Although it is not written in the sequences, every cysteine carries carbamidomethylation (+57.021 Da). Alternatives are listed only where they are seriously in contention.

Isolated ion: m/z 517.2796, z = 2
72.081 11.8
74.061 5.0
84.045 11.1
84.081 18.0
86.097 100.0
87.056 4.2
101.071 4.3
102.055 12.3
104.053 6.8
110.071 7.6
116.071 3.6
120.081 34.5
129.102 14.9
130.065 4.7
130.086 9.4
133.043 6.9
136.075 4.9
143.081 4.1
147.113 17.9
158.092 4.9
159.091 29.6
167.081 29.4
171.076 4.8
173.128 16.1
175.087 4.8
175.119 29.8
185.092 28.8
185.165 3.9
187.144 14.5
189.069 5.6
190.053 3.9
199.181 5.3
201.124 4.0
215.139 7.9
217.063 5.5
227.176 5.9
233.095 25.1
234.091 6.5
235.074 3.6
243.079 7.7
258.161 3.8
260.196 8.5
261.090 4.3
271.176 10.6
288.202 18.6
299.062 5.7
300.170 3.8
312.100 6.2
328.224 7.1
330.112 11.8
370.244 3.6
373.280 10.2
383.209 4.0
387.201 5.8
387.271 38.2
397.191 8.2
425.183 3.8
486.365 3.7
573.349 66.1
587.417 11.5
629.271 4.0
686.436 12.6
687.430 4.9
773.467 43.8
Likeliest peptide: EMSLWVLR
Chance of being right: 99%
Modifications: none
Explained intensity: 58%
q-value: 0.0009
Observed mass: 1032.545 Da
Residues whose order the peaks leave open: E1-M2
Assignments:
72.081 11.8 <imm(V)>
74.061 5.0 <n/a>
84.045 11.1 <imm(E-H2O)>
84.081 18.0 <n/a>
86.097 100.0 <imm(L/I)>
87.056 4.2 <n/a>
101.071 4.3 <n/a>
102.055 12.3 <a1>
104.053 6.8 <imm(M)>
110.071 7.6 <n/a>
116.071 3.6 <n/a>
120.081 34.5 <n/a>
129.102 14.9 <n/a>
130.065 4.7 <n/a>
130.086 9.4 <n/a>
133.043 6.9 <n/a>
136.075 4.9 <n/a>
143.081 4.1 <n/a>
147.113 17.9 <n/a>
158.092 4.9 <y1-NH3>
159.091 29.6 <imm(W)>
167.081 29.4 <n/a>
171.076 4.8 <n/a>
173.128 16.1 <int. SL-CO>
175.087 4.8 <n/a>
175.119 29.8 <y1>
185.092 28.8 <n/a>
185.165 3.9 <n/a>
187.144 14.5 <n/a>
189.069 5.6 <n/a>
190.053 3.9 <n/a>
199.181 5.3 <n/a>
201.124 4.0 <int. SL>
215.139 7.9 <n/a>
217.063 5.5 <n/a>
227.176 5.9 <n/a>
233.095 25.1 <a2>
234.091 6.5 <n/a>
235.074 3.6 <n/a>
243.079 7.7 <b2-H2O>
258.161 3.8 <n/a>
260.196 8.5 <n/a>
261.090 4.3 <b2>
271.176 10.6 <y2-NH3>
288.202 18.6 <y2>
299.062 5.7 <n/a>
300.170 3.8 <int. LW>
312.100 6.2 <n/a>
328.224 7.1 <n/a>
330.112 11.8 <b3-H2O>
370.244 3.6 <y3-NH3>
373.280 10.2 <n/a>
383.209 4.0 <n/a>
387.201 5.8 <int. SLW>
387.271 38.2 <y3>
397.191 8.2 <n/a>
425.183 3.8 <n/a>
486.365 3.7 <n/a>
573.349 66.1 <y4>
587.417 11.5 <n/a>
629.271 4.0 <b5-H2O>
686.436 12.6 <y5>
687.430 4.9 <n/a>
773.467 43.8 <y6>

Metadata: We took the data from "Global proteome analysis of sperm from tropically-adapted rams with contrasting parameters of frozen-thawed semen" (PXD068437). In terms of species, the sample is from Ovis aries. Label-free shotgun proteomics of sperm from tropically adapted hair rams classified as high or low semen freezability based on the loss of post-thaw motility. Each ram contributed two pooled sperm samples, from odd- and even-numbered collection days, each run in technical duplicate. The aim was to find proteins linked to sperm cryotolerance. Sample conditions: strain: hair sheep. Enzymatic digestion was performed using trypsin. MS used: Q Exactive Plus.